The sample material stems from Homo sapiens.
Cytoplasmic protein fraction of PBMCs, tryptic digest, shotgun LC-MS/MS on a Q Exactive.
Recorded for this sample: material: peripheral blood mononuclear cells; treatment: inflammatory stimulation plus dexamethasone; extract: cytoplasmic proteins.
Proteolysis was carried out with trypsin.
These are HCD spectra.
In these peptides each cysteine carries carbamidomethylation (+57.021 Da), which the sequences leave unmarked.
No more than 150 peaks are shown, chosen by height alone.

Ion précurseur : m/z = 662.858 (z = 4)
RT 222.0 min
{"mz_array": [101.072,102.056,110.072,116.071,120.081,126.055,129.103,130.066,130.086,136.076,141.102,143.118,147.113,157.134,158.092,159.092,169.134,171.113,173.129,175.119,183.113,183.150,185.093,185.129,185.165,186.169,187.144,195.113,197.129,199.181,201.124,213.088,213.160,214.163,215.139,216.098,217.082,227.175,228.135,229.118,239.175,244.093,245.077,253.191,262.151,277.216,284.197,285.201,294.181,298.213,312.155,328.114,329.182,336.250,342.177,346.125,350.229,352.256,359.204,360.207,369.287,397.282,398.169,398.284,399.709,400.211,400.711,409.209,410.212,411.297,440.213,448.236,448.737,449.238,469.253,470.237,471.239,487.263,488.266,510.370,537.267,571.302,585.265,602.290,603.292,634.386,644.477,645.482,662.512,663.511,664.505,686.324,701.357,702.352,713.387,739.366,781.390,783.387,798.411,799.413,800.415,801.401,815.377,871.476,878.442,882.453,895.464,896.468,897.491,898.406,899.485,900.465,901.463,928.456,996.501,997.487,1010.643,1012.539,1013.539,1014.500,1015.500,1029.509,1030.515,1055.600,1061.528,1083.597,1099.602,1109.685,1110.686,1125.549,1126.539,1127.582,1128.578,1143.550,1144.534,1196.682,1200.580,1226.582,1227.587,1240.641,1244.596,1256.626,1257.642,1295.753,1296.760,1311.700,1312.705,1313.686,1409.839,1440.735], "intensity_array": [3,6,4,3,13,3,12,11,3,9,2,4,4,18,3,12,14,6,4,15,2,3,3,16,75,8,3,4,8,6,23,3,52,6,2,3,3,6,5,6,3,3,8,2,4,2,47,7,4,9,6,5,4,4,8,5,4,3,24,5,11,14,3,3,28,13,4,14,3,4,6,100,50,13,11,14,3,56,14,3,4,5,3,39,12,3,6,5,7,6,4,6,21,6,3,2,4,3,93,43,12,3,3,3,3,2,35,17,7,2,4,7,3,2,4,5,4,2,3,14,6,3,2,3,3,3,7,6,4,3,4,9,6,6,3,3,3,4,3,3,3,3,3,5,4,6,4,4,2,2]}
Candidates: {"LVALLNTLDRWIDETPPVDQPSR": "confident"}
Protein's organism: Homo sapiens
Observed mass: 2647.403 Da
Order not shown by the fragments: L1-V2, N6-W11, I12-D13, E14-T15
Interpreted peaks: immonium Q = 101.072 | immonium E = 102.056 | internal VA-CO = 143.118 | internal AL-CO = 157.134 | y1-NH3+ = 158.092 | immonium W = 159.092 | internal PV-CO = 169.134 | internal VA = 171.113 | y1+ = 175.119 | internal PS = 185.093 | internal AL = 185.129 | a2+ = 185.165 | a2+ iso1 = 186.169 | internal TL-CO = 187.144 | internal PP = 195.113 | internal PV = 197.129 | internal LL-CO = 199.181 | internal LD-CO = 201.124 | b2+ = 213.160 | b2+ iso1 = 214.163 | internal TL = 215.139 | internal NT = 216.098 | internal DE-CO = 217.082 | internal LL = 227.175 | internal LN = 228.135 | internal LD = 229.118 | internal DQ = 244.093 | internal DE = 245.077 | y2+ = 262.151 | b3+ = 284.197 | b3+ iso1 = 285.201 | internal PPV = 294.181 | internal ALL = 298.213 | internal PVD = 312.155 | internal DET-H2O = 328.114 | internal LNT = 329.182 | y3-NH3+ = 342.177 | internal DET = 346.125 | y3+ = 359.204 | y3+ iso1 = 360.207 | a4+ = 369.287 | b4+ = 397.282 | b4+ iso1 = 398.284 | y7++ = 399.709 | y7++ iso1 = 400.211 | y7++ iso2 = 400.711 | internal PPVD = 409.209 | internal PPVD iso1 = 410.212 | internal PVDQ = 440.213 | y8++ = 448.236 | y8++ iso1 = 448.737 | y8++ iso2 = 449.238 | y4-H2O+ = 469.253 | y4-NH3+ = 470.237 | y4-NH3+ iso1 = 471.239 | y4+ = 487.263 | y4+ iso1 = 488.266 | b5+ = 510.370 | internal PPVDQ = 537.267 | internal LDRW = 571.302 | y5-NH3+ = 585.265 | y5+ = 602.290 | y5+ iso1 = 603.292 | y6+ = 701.357 | y7-NH3+ = 781.390 | y7+ = 798.411 | y7+ iso1 = 799.413 | y7+ iso2 = 800.415 | y8-NH3+ = 878.442 | y8+ = 895.464 | y8+ iso1 = 896.468 | y10+ = 1125.549 | b11+ = 1295.753 | b11+ iso1 = 1296.760